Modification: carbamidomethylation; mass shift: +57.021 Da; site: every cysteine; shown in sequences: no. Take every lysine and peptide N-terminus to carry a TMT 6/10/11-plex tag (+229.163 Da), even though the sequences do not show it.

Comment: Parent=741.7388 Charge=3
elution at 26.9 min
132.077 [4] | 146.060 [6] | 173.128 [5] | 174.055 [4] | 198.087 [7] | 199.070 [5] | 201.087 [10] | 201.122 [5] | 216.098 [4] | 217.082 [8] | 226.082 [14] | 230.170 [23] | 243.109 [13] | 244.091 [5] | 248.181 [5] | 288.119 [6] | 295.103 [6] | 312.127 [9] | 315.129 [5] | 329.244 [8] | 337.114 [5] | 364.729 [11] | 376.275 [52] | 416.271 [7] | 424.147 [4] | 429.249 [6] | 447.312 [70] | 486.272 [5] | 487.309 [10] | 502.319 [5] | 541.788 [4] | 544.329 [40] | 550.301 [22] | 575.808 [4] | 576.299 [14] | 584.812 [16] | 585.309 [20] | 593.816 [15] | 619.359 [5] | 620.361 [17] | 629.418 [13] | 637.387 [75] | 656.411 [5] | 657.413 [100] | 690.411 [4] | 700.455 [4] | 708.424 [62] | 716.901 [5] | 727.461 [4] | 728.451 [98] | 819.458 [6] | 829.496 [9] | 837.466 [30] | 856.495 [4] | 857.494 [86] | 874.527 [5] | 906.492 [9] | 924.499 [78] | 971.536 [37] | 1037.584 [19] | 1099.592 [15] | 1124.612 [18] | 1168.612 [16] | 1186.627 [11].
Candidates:
#1 VSAGLAENQSLSEAW(kyn)AK, fairly confident
Chemical formula: C91[13C]8H161N23[15N]2O32 | Monoisotopic mass: 2222.1949 Da | Bond coverage: 15 of 16 | Protein match: Photosystem II CP47 reaction center protein (psbB, P56777) | Position in protein: 288-304 | Protein's organism: Arabidopsis thaliana
What each peak is:
657.413 b5
728.451 b6
857.494 b7
924.499 y6
637.387 y3
447.312 y2
708.424 y4
376.275 y1
544.329 b4
971.536 b8
837.466 y5
230.170 tag ion
1037.584 y7
1124.612 y8
620.361 y3-NH3
1168.612 b10-H2O
1099.592 b9
226.082 internal EN-H2O
629.418 a5
243.109 internal NQ
1186.627 b10
487.309 b3
201.087 internal AE
829.496 a7
906.492 y6-H2O
217.082 internal SE
416.271 b2
198.087 internal QS-H2O
288.119 internal SEA
819.458 y5-H2O
244.091 internal EN
199.070 internal SE-H2O
173.128 internal SL-CO
201.122 internal SL
315.129 internal AEN
216.098 internal QS
700.455 a6
690.411 y4-H2O

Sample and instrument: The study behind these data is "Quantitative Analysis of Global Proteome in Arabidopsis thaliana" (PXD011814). The specimen is from Arabidopsis thaliana. Recorded for this sample: material: seedling. Digested with trypsin. Mass spectrometer Q Exactive, fragmentation HCD.